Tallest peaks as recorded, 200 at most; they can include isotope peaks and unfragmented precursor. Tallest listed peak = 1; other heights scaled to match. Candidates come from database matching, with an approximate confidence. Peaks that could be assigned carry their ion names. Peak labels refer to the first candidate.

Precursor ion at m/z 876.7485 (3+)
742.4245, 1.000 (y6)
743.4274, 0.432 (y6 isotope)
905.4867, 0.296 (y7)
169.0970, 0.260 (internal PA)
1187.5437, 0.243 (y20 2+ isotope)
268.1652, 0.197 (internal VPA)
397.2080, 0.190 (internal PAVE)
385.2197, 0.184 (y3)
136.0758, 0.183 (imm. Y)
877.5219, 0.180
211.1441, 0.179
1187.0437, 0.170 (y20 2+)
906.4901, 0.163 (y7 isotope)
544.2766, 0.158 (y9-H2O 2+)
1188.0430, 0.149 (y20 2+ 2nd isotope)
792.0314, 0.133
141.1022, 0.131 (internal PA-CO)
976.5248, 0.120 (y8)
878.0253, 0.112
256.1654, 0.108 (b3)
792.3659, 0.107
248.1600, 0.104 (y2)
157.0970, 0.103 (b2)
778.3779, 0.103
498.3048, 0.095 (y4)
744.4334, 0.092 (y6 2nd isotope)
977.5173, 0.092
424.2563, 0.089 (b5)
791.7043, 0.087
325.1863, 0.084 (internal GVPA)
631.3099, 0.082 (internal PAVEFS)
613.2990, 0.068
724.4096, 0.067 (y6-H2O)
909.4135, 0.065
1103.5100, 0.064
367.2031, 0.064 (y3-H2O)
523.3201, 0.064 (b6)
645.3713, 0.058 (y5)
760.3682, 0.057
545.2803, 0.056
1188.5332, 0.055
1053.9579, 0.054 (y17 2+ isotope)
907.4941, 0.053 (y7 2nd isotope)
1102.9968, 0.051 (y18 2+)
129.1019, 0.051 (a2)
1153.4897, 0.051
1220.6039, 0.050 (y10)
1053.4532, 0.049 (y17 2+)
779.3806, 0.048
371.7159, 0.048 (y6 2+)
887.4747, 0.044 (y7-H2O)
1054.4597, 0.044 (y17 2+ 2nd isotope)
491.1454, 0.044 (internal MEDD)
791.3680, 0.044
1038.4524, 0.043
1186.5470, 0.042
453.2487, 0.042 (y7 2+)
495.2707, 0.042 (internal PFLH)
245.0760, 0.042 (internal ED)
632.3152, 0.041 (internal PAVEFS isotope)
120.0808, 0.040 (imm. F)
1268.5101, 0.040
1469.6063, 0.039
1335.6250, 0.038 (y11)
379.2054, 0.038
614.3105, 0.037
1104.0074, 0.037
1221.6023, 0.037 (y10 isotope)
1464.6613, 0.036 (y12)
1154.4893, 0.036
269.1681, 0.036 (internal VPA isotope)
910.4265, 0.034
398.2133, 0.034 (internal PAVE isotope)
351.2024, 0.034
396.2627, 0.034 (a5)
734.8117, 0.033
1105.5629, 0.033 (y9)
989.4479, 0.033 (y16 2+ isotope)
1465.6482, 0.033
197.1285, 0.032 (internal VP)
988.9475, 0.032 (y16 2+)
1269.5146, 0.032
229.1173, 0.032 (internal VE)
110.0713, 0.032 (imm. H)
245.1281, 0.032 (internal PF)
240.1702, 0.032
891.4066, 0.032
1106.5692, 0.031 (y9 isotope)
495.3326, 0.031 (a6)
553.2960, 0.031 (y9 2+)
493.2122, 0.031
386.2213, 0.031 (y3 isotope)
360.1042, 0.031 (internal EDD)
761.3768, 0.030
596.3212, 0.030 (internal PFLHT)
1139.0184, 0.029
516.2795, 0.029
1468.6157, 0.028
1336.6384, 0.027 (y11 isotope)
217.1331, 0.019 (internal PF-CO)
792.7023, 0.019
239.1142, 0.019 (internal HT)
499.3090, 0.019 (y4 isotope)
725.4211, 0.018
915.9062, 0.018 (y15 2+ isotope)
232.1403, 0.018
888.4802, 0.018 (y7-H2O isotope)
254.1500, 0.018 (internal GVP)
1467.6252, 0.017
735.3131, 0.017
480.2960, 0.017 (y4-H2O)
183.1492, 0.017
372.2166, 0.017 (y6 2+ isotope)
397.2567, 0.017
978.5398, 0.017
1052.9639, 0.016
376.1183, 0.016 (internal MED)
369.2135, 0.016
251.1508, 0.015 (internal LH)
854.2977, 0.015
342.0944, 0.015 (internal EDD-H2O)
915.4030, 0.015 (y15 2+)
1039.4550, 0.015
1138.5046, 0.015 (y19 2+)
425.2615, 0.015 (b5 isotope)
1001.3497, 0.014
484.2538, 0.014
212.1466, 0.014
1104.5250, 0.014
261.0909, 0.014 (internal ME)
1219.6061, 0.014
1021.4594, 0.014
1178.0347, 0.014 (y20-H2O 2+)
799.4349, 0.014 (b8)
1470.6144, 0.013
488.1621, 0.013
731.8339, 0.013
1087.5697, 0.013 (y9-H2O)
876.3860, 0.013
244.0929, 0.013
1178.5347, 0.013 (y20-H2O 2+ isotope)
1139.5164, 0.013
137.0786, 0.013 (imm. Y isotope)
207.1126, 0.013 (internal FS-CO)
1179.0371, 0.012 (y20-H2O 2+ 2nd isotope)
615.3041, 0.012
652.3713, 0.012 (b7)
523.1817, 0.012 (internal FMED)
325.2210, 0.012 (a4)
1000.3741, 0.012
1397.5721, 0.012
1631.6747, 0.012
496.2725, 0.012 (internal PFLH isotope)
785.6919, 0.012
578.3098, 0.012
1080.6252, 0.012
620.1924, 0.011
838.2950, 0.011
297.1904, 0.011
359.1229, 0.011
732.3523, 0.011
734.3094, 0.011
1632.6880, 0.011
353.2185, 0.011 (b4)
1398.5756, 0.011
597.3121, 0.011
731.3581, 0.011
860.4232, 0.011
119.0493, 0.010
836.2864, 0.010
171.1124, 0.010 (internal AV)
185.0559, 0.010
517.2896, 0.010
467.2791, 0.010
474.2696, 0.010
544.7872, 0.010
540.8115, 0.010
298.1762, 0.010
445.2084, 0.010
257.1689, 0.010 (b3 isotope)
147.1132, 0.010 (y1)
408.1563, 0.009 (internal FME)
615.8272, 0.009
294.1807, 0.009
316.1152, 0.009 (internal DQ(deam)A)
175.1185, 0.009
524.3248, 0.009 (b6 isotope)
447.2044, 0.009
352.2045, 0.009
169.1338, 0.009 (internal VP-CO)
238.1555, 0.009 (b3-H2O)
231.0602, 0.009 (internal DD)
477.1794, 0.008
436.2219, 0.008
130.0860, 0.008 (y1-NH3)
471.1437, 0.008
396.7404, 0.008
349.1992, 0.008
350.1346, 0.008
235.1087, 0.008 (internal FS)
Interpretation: VGVPAVEFSFMEDDQ(deam)AYPFLHTK
Reliability: very strong, 99%
Lower-ranked matches: none
Elemental formula: C122H174N26O37S
Theoretical neutral mass: 2627.2254 Da
Error: -0.7 ppm
Intensity explained: 69%
Protein: Transferrin receptor protein 2 (TFR2, Q9UP52)
Measured neutral mass: 2627.224 Da
Order not fixed by the main ion series: V1-G2, S9-M11

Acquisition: Sample species: Homo sapiens. Method used for fragmentation: HCD.